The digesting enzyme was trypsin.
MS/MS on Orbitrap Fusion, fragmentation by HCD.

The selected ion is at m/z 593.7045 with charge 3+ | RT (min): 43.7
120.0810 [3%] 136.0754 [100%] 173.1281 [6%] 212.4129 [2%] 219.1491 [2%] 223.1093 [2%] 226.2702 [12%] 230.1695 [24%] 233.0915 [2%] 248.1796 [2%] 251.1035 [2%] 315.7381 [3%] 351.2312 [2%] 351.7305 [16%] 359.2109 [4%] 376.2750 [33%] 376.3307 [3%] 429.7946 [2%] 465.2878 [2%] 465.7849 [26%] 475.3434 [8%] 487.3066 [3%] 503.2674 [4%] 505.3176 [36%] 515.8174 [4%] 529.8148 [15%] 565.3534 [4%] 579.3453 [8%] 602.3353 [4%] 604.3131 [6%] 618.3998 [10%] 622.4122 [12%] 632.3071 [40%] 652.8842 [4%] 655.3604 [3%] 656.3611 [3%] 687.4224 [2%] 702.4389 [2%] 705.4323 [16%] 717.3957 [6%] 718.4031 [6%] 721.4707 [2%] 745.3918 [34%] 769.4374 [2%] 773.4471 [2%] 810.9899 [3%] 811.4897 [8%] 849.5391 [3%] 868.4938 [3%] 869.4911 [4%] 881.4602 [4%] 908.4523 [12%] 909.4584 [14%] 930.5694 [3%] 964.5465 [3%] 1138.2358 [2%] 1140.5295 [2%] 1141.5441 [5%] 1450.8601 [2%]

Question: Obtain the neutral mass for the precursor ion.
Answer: 1778.092 Da, the result of (m/z minus 1.00728) times 3.

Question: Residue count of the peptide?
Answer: It contains 9 residues.

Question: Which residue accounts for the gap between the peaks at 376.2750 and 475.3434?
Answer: Observed 99.0684, residue mass 99.0684, matched to valine (V).

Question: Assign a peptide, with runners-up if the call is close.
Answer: [TMT6plex]-K[TMT6plex]DIDQVFVK[TMT6plex]
Match confidence: almost certain

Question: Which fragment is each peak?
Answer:
376.2750: y1
465.7849: b4²⁺
230.1695: cleaved tag
351.7305: b2²⁺
529.8148: b5²⁺
622.4122: y3
475.3434: y2
579.3453: b6²⁺
652.8842: b7²⁺
849.5391: y5
930.5694: b4
120.0810: imm(F)

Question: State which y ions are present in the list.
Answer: y1, y2, y3 and y5.

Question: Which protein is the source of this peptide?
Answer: DNA-binding protein SMUBP-2 (IGHMBP2, P38935), residues 298 to 306.

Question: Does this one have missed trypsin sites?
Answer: Uncut after K1; total 1.

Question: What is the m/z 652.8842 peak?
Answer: Identity of m/z 652.8842: b7²⁺ - the first 7 residues (KDIDQVF), charge 2+.